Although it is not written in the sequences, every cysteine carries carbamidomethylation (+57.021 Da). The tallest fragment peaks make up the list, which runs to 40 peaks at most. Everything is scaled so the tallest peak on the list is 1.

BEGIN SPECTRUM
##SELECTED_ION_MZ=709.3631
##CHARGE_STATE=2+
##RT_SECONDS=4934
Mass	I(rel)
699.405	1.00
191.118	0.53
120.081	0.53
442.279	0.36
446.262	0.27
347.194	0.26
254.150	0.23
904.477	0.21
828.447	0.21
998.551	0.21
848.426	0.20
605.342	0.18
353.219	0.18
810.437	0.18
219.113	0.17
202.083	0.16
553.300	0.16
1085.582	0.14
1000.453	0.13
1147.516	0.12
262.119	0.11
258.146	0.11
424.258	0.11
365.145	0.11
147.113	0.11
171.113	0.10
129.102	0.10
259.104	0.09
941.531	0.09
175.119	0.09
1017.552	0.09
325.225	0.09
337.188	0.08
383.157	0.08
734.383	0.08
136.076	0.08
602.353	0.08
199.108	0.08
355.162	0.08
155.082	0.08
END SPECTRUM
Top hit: AFNSGLEPGVVAEK
Match confidence: highly likely
Modifications: none
Molecular formula: C63H100N16O21
Monoisotopic mass: 1416.7249 Da
Error: -9.3 ppm
From protein: Chaperonin GroEL 2 (groEL2, P9WPE7)
Location: 452-465
Cleavage: one end was not made by the enzyme
Ion assignments: 699.405 [y7] | 191.118 [a2] | 120.081 [imm(F)] | 446.262 [y4] | 347.194 [y3] | 254.150 [int(PGV)] | 828.447 [y8] | 998.551 [y10] | 353.219 [int(PGVV)] | 810.437 [y8-H2O] | 219.113 [b2] | 202.083 [int(NS)] | 553.300 [int(PGVVAE)] | 1085.582 [y11] | 262.119 [int(FN)] | 258.146 [y2-H2O] | 424.258 [int(PGVVA)] | 147.113 [y1] | 171.113 [int(GL)] | 129.102 [y1-H2O] | 259.104 [int(NSG)] | 941.531 [y9] | 602.353 [y6] | 155.082 [int(PG)]

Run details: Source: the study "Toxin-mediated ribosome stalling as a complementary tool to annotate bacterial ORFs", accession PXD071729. Material from Mycobacterium tuberculosis H37Rv was analysed. The protein sample was treated with trypsin for digestion. Instrument: Orbitrap Eclipse.